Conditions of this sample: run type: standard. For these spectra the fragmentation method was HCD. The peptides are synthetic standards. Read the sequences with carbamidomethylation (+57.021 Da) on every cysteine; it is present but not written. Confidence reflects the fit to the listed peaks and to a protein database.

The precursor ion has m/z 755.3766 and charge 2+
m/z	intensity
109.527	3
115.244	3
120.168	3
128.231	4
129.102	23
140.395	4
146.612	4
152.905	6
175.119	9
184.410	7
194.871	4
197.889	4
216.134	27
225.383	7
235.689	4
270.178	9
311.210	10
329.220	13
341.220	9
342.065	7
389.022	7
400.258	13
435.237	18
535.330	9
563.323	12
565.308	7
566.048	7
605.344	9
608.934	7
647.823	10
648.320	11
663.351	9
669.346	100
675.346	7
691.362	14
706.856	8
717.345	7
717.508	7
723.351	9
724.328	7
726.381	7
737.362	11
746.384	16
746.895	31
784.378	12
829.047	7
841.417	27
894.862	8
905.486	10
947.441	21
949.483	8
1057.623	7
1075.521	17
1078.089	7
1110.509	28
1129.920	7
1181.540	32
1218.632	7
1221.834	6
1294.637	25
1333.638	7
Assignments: [(175.119, "y1"), (216.134, "b2"), (311.210, "b3-H2O"), (329.220, "b3"), (400.258, "b4"), (435.237, "y3"), (535.330, "a5"), (563.323, "b5"), (647.823, "y10^2"), (648.320, "y10^2 iso1"), (669.346, "y5"), (726.381, "b6"), (746.384, "parent-H2O^2"), (784.378, "y6"), (841.417, "b7"), (947.441, "y7"), (1075.521, "b9"), (1110.509, "y8"), (1181.540, "y9"), (1294.637, "y10")]
Possible peptides:
  SKLAYYDPHPYR (almost certain, 99%)
PTMs: none; Elemental formula: C71H100N18O19; Calculated mass: 1508.7412 Da; Precursor mass error: -1.7 ppm; Residues the ladder does not order: S1-K2, P8-H9, P10-Y11